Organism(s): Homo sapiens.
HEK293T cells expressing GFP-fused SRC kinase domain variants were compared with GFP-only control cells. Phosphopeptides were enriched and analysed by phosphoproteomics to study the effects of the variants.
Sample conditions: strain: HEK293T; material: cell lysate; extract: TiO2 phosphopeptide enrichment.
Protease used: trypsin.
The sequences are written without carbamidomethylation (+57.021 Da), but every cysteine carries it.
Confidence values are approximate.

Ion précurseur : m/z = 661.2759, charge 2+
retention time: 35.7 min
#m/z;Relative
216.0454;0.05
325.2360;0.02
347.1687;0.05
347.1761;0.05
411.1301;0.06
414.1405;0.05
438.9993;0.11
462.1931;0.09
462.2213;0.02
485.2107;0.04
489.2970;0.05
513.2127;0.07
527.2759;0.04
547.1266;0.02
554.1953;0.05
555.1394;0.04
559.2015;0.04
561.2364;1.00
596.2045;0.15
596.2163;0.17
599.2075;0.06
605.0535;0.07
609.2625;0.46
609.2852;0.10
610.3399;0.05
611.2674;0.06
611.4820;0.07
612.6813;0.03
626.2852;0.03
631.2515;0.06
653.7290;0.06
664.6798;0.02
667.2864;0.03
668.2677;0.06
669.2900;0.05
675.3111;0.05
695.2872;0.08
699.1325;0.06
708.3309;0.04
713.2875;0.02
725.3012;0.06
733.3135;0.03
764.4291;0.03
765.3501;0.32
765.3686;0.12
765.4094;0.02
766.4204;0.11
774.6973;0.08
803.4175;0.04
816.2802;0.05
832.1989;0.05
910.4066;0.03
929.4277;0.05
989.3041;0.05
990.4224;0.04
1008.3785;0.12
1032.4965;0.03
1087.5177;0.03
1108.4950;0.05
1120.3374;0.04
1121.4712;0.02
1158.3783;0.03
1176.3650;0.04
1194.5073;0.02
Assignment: EALY[Phospho]GVFDGDR
How sure: confident, 99%
Precursor mass error: -1.1 ppm | Intensity explained: 49% | Cleavages seen: 7 of 10 | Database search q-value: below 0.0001 | Protein's organism: Homo sapiens | Measured neutral mass: 1320.537 Da | Order not fixed by the main ion series: E1-A2, G9-R11
Annotated peaks: 347.1687 y3; 462.1931 y4; 609.2625 y5; 708.3309 y6; 765.3501 y7; 1008.3785 y8; 1121.4712 y9; 561.2364 y9 2+; 713.2875 b6; 596.2163 b5-H2O; 695.2872 b6-H2O; 414.1405 int LY[Phospho]G; 513.2127 int LY[Phospho]GV